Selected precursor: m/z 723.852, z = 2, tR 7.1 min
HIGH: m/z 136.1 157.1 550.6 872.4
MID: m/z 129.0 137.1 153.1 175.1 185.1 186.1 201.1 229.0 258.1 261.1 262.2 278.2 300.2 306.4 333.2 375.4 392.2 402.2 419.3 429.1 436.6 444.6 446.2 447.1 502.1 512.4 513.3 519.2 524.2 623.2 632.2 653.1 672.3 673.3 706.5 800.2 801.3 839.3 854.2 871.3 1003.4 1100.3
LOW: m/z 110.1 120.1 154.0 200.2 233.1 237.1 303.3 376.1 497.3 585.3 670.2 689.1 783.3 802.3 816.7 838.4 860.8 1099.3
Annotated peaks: 175.1 (y1 +R), 262.2 (y2 +S), 512.4 (y4 +HL), 672.3 (y5 +C(+57.02)), 871.3 (y7 +AQ), 436.6 (y7++), 502.1 (y8++ +M), 550.6 (y9++ +P), 632.2 (y10++ +Y), 185.1 (b2 +AL), 783.3 (y6-NH3), 157.1 (a2), 110.1 (H immonium), 136.1 (Y immonium)
Possible peptides:
1. ALYPMAQC(+57.02)HLSR, high, 99%
Modifications: carbamidomethylation on C8 | Elemental formula: C62H99N19O17S2 | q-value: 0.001 | Observed mass: 1445.689 Da | Residues whose order the peaks leave open: A1-L2, A6-Q7, H9-L10

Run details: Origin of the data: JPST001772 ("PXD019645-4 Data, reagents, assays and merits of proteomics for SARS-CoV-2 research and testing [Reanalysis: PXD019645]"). Protein cleavage by trypsin. What were the spectra measured on? Orbitrap Fusion Lumos. Fragment tolerance: 0.5 m/z.